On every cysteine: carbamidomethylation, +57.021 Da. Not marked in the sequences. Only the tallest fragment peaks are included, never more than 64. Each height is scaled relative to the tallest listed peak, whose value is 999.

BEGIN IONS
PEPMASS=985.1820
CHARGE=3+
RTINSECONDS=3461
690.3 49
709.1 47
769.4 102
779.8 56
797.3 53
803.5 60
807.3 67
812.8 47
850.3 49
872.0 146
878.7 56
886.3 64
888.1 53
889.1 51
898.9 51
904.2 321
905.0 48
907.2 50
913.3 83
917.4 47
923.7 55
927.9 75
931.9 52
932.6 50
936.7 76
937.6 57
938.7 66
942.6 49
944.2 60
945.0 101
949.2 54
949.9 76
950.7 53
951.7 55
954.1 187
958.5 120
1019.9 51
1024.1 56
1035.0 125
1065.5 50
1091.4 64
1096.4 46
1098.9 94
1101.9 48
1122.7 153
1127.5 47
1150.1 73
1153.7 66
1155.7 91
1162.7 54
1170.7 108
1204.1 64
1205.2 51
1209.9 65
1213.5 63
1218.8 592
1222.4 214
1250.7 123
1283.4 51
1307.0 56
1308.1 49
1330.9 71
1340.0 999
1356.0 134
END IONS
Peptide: LEPLGPGGVSGRPGKDPGEPAVLEGPTLPC
Confidence: likely, 65%
Measured neutral mass: 2952.524 Da
Fragment assignments: 1340.0 (b_28(2+)) | 1222.4 (y_25(2+)) | 1356.0 (y_28(2+)) | 1035.0 (b_22(2+)) | 1155.7 (b_24(2+)) | 886.3 (y_8) | 1024.1 (y_20(2+))

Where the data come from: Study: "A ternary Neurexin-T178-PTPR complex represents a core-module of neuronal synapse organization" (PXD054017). Organisms in this study: Mus musculus and Rattus norvegicus. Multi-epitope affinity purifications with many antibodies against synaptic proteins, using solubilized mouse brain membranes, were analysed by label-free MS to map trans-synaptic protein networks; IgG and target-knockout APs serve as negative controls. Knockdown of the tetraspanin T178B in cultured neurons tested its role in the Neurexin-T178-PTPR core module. Conditions of this sample: material: brain membrane fraction; treatment: affinity purification with anti-RTN4R; method: Orbitrap Elite, CID top10. For digestion, trypsin was used. The fragment scans are low resolution (about ±0.5 m/z).